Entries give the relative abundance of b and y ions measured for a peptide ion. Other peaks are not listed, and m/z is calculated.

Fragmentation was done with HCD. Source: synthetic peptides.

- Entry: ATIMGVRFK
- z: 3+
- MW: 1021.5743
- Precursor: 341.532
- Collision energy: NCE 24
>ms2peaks
147.113;827 [y(1)]|173.092;1883 [b(2)]|294.181;201 [y(2)]|303.690;1185 [y(5)^2]|369.210;6816 [y(6)^2]
425.752;5097 [y(7)^2]|450.282;366 [y(3)]|476.276;2232 [y(8)^2]|549.351;467 [y(4)]|606.372;9784 [y(5)]
737.413;9999 [y(6)]
END

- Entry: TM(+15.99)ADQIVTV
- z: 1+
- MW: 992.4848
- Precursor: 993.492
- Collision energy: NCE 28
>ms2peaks
219.134;259 [y(2)]|249.090;3100 [b(2)]|318.202;95 [y(3)]|320.127;1964 [b(3)]|435.154;3637 [b(4)]
559.345;267 [y(5)]|563.213;8066 [b(5)]|676.297;9999 [b(6)]|775.365;4084 [b(7)]|876.413;1214 [b(8)]
END

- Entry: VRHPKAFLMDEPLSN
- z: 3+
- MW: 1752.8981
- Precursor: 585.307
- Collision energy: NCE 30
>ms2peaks
133.061;8808 [y(1)]|220.093;7680 [y(2)]|256.177;1074 [b(2)]|393.236;2512 [b(3)]|430.230;795 [y(4)]
490.288;345 [b(4)]|540.810;933 [b(9)^2]|598.324;3427 [b(10)^2]|618.383;464 [b(5)]|662.845;9999 [b(11)^2]
689.421;408 [b(6)]|711.372;2959 [b(12)^2]|767.914;4704 [b(13)^2]|811.430;2235 [b(14)^2]
END

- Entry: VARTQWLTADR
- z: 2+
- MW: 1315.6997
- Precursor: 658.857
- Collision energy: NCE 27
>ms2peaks
171.113;533 [b(2)]|175.119;9999 [y(1)]|290.146;369 [y(2)]|327.214;1302 [b(3)]|361.183;535 [y(3)]
428.262;372 [b(4)]|462.231;1000 [y(4)]|556.320;508 [b(5)]|571.801;166 [b(10)^2]|573.804;589 [y(9)^2]
575.315;895 [y(5)]|609.323;213 [y(10)^2]|742.399;664 [b(6)]|761.394;1207 [y(6)]|855.484;1306 [b(7)]
889.453;801 [y(7)]|956.531;775 [b(8)]|990.500;2272 [y(8)]|1027.568;597 [b(9)]|1142.595;7289 [b(10)]
END

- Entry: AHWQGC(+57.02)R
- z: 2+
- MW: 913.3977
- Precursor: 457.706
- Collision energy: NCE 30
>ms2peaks
175.119;1126 [y(1)]|209.103;6181 [b(2)]|395.183;846 [b(3)]|422.188;3091 [y(6)^2]|520.230;2676 [y(4)]
706.309;9999 [y(5)]
END

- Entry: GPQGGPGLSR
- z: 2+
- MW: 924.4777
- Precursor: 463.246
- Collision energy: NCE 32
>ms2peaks
155.081;2524 [b(2)]|175.119;589 [y(1)]|262.151;1025 [y(2)]|265.158;560 [y(5)^2]|283.140;702 [b(3)]
293.669;200 [y(6)^2]|340.162;454 [b(4)]|375.235;194 [y(3)]|386.209;90 [y(8)^2]|397.183;172 [b(5)]
432.257;517 [y(4)]|434.735;1938 [y(9)^2]|529.309;2561 [y(5)]|586.331;2527 [y(6)]|643.352;9999 [y(7)]
771.411;4104 [y(8)]
END

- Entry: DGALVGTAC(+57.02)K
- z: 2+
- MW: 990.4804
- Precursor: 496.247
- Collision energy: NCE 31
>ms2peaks
147.113;394 [y(1)]|173.056;4255 [b(2)]|244.093;9999 [b(3)]|307.143;2408 [y(2)]|318.163;65 [y(6)^2]
357.177;2566 [b(4)]|374.705;97 [y(7)^2]|378.181;1130 [y(3)]|456.245;278 [b(5)]|479.228;892 [y(4)]
536.250;8525 [y(5)]|635.318;6908 [y(6)]|748.402;2639 [y(7)]|819.439;257 [y(8)]
END